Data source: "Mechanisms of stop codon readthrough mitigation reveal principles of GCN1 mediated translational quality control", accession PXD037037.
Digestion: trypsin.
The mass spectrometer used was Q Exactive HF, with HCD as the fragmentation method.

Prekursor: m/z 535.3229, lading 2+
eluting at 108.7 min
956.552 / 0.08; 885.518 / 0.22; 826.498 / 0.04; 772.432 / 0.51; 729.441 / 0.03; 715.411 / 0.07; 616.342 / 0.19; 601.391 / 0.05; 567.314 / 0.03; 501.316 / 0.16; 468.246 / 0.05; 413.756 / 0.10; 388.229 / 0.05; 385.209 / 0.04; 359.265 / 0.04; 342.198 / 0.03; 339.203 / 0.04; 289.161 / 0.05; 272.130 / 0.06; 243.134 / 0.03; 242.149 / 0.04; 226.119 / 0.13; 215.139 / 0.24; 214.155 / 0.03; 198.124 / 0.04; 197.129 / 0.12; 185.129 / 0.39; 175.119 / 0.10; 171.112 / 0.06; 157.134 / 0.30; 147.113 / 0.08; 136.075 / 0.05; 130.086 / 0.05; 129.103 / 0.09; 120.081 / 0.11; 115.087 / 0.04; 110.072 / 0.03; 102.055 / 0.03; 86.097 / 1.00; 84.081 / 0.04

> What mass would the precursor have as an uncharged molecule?
1068.631 Da, calculated as (m/z − 1.00728) × 2.

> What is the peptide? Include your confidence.
IAIGVDLVNR [99%]

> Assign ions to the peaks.
y1 = 175.119 | y2 = 289.161 | y3 = 388.229 | y4 = 501.316 | y5 = 616.342 | y6 = 715.411 | y7 = 772.432 | y8 = 885.518 | y9 = 956.552 | b2 = 185.129 | a2 = 157.134 | internal IG = 171.112 | internal AIG = 242.149 | internal IGVD = 385.209 | L/I immonium = 86.097

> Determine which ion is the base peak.
The ion L/I immonium accounts for m/z 86.097: the immonium ion of leucine or isoleucine.

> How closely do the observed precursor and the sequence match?
Since the calculated m/z is 535.3218, the error works out to +2.0 ppm.

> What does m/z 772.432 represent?
The signal at m/z 772.432 is annotated y7: the last 7 residues (GVDLVNR), charge 1+.